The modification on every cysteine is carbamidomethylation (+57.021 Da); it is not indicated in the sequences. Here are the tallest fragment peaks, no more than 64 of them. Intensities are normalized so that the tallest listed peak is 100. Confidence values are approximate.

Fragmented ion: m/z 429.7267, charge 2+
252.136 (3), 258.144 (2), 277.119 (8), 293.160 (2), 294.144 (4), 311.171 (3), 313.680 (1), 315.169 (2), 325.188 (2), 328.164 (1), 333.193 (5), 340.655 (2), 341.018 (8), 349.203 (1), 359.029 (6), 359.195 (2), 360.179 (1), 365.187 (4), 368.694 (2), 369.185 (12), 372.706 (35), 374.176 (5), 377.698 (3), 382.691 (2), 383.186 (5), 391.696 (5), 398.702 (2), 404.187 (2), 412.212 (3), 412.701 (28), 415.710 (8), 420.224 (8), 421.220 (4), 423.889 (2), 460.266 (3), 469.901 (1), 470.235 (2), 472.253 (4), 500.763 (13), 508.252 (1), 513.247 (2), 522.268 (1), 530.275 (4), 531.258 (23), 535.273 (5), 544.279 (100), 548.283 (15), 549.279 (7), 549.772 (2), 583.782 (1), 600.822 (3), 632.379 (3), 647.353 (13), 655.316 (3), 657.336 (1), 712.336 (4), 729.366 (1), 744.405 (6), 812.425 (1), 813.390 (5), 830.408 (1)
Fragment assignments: 333.193 (y(2) +WK) | 420.224 (y(3) +S) | 548.283 (y(4) +Q) | 647.353 (y(5) +V) | 744.405 (y(6) +P) | 372.706 (y(6) 2+) | 311.171 (b(3) +NPV) | 712.336 (b(6) +QSW) | 530.275 (y(4)-H2O) | 531.258 (y(4)-NH3) | 293.160 (b(3)-H2O) | 294.144 (b(3)-NH3) | 508.252 (b(5)-H2O) | 315.169 (internal VQS) | 325.188 (internal PVQ)
Best match: NPVQSWK (almost certain, 99%)
Modifications: none; Elemental formula: C39H59N11O11; Calculated mass: 857.4396 Da; Error: -0.8 ppm; Share of listed intensity explained: 31%; Source protein: Phage tail protein (MXAN_4495, Q1D3V9); Protein positions: 103-109; Protein's organism: Myxococcus xanthus; Measured neutral mass: 857.439 Da

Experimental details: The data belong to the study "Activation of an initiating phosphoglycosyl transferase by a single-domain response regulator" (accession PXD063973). This sample is of Myxococcus xanthus DK 1622 origin. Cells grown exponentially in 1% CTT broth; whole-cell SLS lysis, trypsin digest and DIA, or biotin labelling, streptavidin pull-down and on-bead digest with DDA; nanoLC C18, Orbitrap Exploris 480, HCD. Sample details: strain: DK1622 background; material: cells. Proteolysis: trypsin. The fragmentation method was HCD, and the measurements were made on Orbitrap Exploris 480.